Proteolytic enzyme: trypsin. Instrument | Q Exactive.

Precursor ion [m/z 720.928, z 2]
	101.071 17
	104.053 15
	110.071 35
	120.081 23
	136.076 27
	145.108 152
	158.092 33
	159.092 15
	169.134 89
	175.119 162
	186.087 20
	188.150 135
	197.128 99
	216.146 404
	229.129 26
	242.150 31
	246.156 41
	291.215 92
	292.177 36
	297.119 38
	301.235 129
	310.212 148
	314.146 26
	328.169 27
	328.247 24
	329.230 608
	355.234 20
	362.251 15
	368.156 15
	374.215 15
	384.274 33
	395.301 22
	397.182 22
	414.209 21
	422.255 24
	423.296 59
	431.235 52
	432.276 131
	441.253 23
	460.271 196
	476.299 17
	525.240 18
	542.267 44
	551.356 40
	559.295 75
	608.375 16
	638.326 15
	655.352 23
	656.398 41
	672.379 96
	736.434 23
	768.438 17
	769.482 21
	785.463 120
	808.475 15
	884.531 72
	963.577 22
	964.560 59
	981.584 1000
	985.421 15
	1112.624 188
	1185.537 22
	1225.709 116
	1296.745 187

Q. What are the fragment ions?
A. 101.07 (imm(Q)), 104.05 (imm(M)), 145.11 (whole tag), 158.09 (y1-17), 169.13 (int. PV-28), 175.12 (y1), 186.09 (int. QG), 188.15 (a1), 197.13 (int. PV), 216.15 (b1), 229.13 (y2-17), 242.15 (int. LQ), 246.16 (y2), 301.24 (a2), 310.21 (int. PVL), 314.15 (int. QGQ), 328.17 (int. MPV), 329.23 (b2), 355.23 (int. LLQ), 374.22 (y3), 414.21 (y4-17), 423.30 (int. PVLL), 431.24 (y4), 432.28 (a3), 441.25 (int. LMPV), 460.27 (b3), 542.27 (y5-17), 551.36 (int. PVLLQ), 559.30 (y5), 608.38 (int. PVLLQG), 655.35 (y6-17), 656.40 (b5), 672.38 (y6), 768.44 (y7-17), 769.48 (b6), 785.46 (y7), 884.53 (y8), 964.56 (y9-17), 981.58 (y9), 1112.62 (y10), 1225.71 (y11)

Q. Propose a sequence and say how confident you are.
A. (itraq4)-ALMPVLLQGQAR
P(correct): 0.99

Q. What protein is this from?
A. Phosphatidylserine lipase ABHD16A (Abhd16a, Q9Z1Q2), residues 232 to 243.